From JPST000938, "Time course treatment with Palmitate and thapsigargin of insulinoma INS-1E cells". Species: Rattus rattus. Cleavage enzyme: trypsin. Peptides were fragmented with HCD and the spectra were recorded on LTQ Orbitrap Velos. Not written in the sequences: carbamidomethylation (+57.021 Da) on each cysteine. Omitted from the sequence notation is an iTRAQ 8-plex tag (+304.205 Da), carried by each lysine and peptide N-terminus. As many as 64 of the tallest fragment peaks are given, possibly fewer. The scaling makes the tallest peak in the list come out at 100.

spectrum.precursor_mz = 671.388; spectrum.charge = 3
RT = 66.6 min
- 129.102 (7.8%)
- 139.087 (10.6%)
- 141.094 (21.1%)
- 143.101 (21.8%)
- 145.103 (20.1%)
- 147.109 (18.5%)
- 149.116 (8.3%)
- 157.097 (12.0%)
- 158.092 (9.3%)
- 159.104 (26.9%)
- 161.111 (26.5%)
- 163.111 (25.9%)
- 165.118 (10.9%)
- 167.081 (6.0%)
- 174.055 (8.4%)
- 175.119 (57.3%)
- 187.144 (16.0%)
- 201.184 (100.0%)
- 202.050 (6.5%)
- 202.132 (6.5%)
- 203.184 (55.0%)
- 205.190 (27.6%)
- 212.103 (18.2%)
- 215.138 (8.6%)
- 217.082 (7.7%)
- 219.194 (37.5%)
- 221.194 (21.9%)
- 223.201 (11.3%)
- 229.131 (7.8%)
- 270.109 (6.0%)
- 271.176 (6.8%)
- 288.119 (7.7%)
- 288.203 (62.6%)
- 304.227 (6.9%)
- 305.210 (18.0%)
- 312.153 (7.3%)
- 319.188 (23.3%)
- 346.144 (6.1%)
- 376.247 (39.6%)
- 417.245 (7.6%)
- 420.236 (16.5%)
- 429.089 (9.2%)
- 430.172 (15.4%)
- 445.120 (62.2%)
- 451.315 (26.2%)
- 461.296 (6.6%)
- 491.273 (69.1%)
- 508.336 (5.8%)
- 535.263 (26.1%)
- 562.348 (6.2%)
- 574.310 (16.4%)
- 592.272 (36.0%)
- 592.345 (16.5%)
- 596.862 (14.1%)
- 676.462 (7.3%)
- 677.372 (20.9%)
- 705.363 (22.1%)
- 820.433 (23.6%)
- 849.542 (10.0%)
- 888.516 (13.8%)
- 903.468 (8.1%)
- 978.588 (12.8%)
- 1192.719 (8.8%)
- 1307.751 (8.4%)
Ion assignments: y1+ +R 175.119, y2+ +I 288.203, y3+ +E 417.245, y4+ +K 849.542, y5+ +E 978.588, y7+ +TI 1192.719, y7++ 596.862, y8+ +D 1307.751, b1+ +A 376.247, b2+ +D 491.273, b5+ +TID 820.433, y1-NH3+ 158.092, y2-NH3+ 271.176, b3-H2O+ 574.310, b6-H2O+ 903.468, whole tag 305.210
Potential peptides:
  ADTIDTIEKEIR - high
Modifications: only the fixed ones; Chemical formula: C73[13C]14H150N22[15N]2O29; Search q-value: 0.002; Protein: Ubiquitin carboxyl-terminal hydrolase 15 (Usp15, Q9R085); Residues whose order the peaks leave open: T3-I4, T6-I7